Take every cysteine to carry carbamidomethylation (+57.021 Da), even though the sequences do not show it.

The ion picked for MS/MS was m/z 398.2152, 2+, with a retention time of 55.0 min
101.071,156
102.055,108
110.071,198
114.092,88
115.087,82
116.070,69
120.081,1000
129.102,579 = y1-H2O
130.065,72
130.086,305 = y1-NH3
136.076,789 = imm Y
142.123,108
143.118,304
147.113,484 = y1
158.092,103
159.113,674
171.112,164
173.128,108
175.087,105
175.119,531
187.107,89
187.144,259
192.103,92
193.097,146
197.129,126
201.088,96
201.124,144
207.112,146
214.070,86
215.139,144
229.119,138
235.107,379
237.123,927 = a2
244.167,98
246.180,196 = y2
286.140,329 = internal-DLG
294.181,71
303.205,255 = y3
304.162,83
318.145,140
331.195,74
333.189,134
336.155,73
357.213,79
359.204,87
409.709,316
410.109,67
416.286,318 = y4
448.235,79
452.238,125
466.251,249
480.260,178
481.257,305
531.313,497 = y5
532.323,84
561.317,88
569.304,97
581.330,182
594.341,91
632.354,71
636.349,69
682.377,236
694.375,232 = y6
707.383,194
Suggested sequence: TYDLGVK (confident)
PTMs: none; Formula: C36H58N8O12; Monoisotopic mass: 794.4174 Da; Mass error: -2.0 ppm; Intensity explained: 35%; Bond coverage: 6 of 6; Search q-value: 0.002; Neutral mass: 794.416 Da; Peptide ends: one end was not made by the enzyme

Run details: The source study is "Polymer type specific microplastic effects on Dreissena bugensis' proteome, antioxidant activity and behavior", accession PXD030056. The specimen is from Dreissena rostriformis bugensis. Conditions of this sample: material: digestive gland. Digest: trypsin. MS/MS acquired on Q Exactive HF-X.